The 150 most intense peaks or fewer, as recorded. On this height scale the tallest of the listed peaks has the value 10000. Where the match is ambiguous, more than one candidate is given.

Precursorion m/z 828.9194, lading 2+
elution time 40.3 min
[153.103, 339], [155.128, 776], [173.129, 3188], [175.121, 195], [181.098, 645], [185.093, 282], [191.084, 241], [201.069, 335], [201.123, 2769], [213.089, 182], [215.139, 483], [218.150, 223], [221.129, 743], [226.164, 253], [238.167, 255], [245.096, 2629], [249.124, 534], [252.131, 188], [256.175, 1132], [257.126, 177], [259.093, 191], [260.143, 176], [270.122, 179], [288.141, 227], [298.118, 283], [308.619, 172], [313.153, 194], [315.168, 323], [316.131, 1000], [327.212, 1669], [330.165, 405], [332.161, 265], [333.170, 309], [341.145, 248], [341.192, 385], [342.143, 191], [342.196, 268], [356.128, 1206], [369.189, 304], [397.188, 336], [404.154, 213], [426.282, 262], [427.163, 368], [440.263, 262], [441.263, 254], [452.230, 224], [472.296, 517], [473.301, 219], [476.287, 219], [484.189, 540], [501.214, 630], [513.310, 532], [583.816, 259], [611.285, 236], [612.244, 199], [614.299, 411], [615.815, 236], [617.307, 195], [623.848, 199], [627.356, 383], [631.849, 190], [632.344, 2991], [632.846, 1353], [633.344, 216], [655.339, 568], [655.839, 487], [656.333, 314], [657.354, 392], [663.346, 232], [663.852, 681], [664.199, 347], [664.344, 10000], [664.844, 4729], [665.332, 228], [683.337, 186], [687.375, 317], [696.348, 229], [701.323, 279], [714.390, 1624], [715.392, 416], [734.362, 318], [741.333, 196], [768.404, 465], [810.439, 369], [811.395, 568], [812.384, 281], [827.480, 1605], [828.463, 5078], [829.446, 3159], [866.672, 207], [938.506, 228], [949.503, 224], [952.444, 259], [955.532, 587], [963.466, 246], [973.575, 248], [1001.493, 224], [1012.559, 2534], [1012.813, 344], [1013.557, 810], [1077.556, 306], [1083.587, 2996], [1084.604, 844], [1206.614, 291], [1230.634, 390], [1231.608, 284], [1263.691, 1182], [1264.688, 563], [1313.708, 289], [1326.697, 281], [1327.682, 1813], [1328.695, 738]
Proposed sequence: SLEPM[Oxidation]AGQLSNSVATK[Label:13C(6)15N(2)], probability 99%
Mods: oxidation on M5 and a heavy SILAC label on K16 | Theoretical neutral mass: 1655.8280 Da | Explained intensity: 59% | Protein: Enhancer of mRNA-decapping protein 4 (EDC4, Q6P2E9) | Protein's organism: Homo sapiens | Measured neutral mass: 1655.824 Da | Order not fixed by the main ion series: S1-L2, Q8-L9
Peak annotations:
155.128 y1
256.175 y2
327.212 y3
426.282 y4
513.310 y5
627.356 y6
714.390 y7
955.532 y9
1012.559 y10
1083.587 y11
1230.634 y12
615.815 y12 2+
1327.682 y13
664.344 y13 2+
201.123 b2
330.165 b3
238.167 y2-H2O
810.439 y8-NH3
938.506 y9-NH3
583.816 y12-CH4SO 2+
632.344 y13-CH4SO 2+
655.339 y13-H2O 2+
173.129 a2
245.096 internal PM[Oxidation]
257.126 internal AGQ
315.168 internal LSN
316.131 internal PM[Oxidation]A
501.214 internal PM[Oxidation]AGQ
614.299 internal PM[Oxidation]AGQL
632.846 y13-CH4SO 2+ isotope
633.344 y13-CH4SO 2+ 2nd isotope
655.839 y13-H2O 2+ isotope
664.844 y13 2+ isotope
715.392 y7 isotope
1013.557 y10 isotope
1328.695 y13 isotope

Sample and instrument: The sample comes from Homo sapiens. The study asks how cells tolerate RNA damage caused by the chemotherapeutic nucleoside analogue azacytidine, and identifies RNF25 as a resistance factor and GCN1/GCN2 as mediators of the integrated stress response. Triple-SILAC-labelled HAP1 cells of different genotypes (control AAVS, RNF25, GCN1 or GCN2 knockout) were treated with cytidine or azacytidine for 4 hours. Labels were pooled, and ubiquitylome (diGly) and phosphoproteome enrichments were analysed. Conditions of this sample: strain: HAP1; material: cells; dose: 5 µM; time: 4 hours; extract: diGly (ubiquitin remnant) peptide enrichment. Digestion enzyme: trypsin. Fragmentation was carried out by HCD, with Q Exactive Plus as the instrument.